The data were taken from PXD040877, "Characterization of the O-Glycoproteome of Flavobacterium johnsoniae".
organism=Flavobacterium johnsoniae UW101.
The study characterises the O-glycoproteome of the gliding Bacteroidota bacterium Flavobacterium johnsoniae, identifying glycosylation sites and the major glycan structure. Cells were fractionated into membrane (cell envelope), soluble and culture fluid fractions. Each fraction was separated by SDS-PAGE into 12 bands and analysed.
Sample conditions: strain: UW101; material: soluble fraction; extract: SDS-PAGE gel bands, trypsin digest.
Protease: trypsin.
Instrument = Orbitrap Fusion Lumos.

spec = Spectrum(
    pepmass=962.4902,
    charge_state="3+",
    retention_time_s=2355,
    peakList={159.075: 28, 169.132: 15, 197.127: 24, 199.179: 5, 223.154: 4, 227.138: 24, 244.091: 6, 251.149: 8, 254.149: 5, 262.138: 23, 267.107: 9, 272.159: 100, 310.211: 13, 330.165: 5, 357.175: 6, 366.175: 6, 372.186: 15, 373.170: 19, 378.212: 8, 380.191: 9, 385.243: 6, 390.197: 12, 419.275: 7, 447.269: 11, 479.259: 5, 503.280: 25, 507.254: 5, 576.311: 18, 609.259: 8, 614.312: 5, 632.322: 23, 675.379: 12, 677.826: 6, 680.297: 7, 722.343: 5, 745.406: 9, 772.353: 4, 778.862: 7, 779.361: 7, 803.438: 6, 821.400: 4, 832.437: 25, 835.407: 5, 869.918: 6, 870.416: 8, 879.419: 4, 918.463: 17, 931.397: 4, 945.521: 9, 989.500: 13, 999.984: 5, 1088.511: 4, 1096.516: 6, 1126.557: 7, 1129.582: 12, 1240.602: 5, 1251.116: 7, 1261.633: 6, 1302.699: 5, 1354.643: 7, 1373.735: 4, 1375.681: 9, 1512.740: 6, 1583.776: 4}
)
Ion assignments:
m/z 262.138: y2
m/z 390.197: y3
m/z 503.280: y4
m/z 632.322: y5
m/z 745.406: y6
m/z 832.437: y7
m/z 945.521: y8
m/z 1261.633: y10
m/z 1375.681: y11
m/z 1512.740: y12
m/z 1583.776: y13
m/z 1096.516: y18^2
m/z 1251.116: y21^2
m/z 159.075: b2
m/z 272.159: b3
m/z 385.243: b4
m/z 1302.699: b12
m/z 1373.735: b13
m/z 372.186: y3-H2O
m/z 373.170: y3-NH3
m/z 614.312: y5-H2O
m/z 1129.582: y9-H2O
m/z 254.149: b3-H2O
m/z 169.132: internal-PV-CO
m/z 197.127: internal-PV
m/z 223.154: internal-LH-CO
m/z 244.091: internal-QD
m/z 251.149: internal-LH
m/z 267.107: internal-HE
m/z 310.211: internal-LPV
m/z 330.165: internal-SIE
m/z 357.175: internal-EVQ
m/z 366.175: internal-HEV
m/z 380.191: internal-LHE
m/z 447.269: internal-PVLH
m/z 479.259: internal-VLHE
m/z 576.311: internal-PVLHE
m/z 675.379: internal-PVLHEV
Suggested sequence: SALLPVLHEVQDAHNNW(ox)LSIELQDK
Assignment confidence: 0.75
Observed mass: 2884.449 Da